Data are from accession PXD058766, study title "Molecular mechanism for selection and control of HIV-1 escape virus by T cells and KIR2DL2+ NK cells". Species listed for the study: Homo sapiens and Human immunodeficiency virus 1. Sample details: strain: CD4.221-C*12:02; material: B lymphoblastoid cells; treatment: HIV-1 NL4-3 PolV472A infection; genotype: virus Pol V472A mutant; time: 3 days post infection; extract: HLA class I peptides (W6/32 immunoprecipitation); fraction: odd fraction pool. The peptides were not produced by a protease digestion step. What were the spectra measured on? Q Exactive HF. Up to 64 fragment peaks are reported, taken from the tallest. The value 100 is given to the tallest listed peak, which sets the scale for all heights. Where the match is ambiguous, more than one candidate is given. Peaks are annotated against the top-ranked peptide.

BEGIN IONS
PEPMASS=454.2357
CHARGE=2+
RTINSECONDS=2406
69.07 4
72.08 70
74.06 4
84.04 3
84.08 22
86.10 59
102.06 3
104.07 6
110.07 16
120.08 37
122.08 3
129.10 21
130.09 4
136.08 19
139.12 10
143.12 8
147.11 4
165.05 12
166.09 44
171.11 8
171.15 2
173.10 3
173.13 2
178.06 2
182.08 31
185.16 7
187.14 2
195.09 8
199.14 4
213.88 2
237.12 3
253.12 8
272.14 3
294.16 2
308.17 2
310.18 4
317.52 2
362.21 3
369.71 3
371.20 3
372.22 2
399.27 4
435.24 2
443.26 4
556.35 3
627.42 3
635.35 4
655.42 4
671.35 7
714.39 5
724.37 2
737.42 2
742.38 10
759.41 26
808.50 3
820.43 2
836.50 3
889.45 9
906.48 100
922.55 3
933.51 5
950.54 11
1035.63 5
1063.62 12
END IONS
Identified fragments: 166.09 = y1 +F, 237.12 = y2 +A, 820.43 = y8, 671.35 = b7, 742.38 = b8 +A, 724.37 = b8-H2O, 173.13 = a2, 714.39 = a8, 84.04 = imm. E-H2O, 86.10 = imm. L/I, 102.06 = imm. E, 120.08 = imm. F
Peptide: SIREAGGAF
Match probability: 0.90
Runners-up: n/a
Theoretical neutral mass: 906.4559 Da | Intensity explained: 26% | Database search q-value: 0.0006 | Protein: ATPase inhibitor, mitochondrial (ATP5IF1, Q9UII2) | Organism: Homo sapiens | Neutral mass: 906.457 Da | Residues whose order the peaks leave open: I2-G7